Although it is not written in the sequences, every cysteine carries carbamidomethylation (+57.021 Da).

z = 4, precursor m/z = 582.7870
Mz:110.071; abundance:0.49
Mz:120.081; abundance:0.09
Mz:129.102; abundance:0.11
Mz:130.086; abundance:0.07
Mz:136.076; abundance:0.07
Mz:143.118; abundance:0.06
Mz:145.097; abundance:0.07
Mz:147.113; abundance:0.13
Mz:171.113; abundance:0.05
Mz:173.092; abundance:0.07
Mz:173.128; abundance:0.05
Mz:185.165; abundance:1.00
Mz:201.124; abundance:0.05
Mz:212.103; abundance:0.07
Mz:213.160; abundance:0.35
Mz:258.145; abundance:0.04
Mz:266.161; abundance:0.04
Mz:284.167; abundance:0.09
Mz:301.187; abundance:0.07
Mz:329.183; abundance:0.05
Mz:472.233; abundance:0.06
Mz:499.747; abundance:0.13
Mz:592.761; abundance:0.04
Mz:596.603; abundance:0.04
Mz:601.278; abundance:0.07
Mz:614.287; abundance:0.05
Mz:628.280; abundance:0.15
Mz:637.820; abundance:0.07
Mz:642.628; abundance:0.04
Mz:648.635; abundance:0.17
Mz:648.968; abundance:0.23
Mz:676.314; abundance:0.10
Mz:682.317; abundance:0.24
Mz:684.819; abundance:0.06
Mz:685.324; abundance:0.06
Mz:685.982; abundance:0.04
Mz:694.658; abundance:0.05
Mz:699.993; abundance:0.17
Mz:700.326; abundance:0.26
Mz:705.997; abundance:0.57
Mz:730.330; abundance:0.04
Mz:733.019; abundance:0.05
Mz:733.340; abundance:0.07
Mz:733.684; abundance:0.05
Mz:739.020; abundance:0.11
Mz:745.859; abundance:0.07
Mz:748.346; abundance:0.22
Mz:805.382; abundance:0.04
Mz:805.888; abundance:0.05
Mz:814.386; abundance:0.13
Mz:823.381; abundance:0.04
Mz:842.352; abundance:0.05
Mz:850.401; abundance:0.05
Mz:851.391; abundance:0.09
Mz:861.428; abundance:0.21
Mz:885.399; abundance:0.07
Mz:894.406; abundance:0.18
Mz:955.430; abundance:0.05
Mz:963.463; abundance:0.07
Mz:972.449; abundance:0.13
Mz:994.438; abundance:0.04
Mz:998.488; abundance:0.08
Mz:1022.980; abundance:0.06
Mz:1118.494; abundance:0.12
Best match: IVATGVCHTDLYHLFEGMHK, probability 0.99
Mods: only the fixed ones; Chemical formula: C104H158N28O29S2; Calculated monoisotopic mass: 2327.1191 Da; Error: -0.1 ppm; Intensity explained: 71%; Backbone bonds with an ion: 14 of 19; Measured neutral mass: 2327.119 Da; Residues the ladder does not order: A3-T4, G5-V6, T9-D10, L11-Y12, G17-M18
Ion assignments: y1 = 147.113 | y4 = 472.233 | y5 = 601.278 | y6 = 748.346 | y7 = 861.428 | y8 = 998.488 | y8++ = 499.747 | y10++ = 637.820 | y12++ = 745.859 | y13++ = 814.386 | y14++ = 894.406 | y14+++ = 596.603 | y16++ = 972.449 | y16+++ = 648.635 | y18+++ = 705.997 | y19+++ = 739.020 | b2 = 213.160 | b18++ = 1022.980 | y1-H2O = 129.102 | y1-NH3 = 130.086 | y2-H2O = 266.161 | y6-H2O = 730.330 | y13-H2O++ = 805.382 | y14-H2O++ = 885.399 | a2 = 185.165 | internal VA-CO = 143.118 | internal AT-CO = 145.097 | internal VA = 171.113 | internal AT = 173.092 | internal TGV = 258.145 | internal VATG = 329.183 | imm. H = 110.071 | imm. F = 120.081 | imm. Y = 136.076 | y16+++ isotope = 648.968 | y13-H2O++ isotope = 805.888

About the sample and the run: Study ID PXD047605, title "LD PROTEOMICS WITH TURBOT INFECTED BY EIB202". Organism(s): Scophthalmus maximus. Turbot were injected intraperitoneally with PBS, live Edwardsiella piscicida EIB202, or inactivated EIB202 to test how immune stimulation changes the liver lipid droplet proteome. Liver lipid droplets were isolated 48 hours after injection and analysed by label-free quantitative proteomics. Experimental condition: material: liver lipid droplets; time: 48 hours post-injection; treatment: PBS injection (control). The proteins were cleaved with trypsin. The spectra come from Q Exactive HF, and fragmentation was by HCD.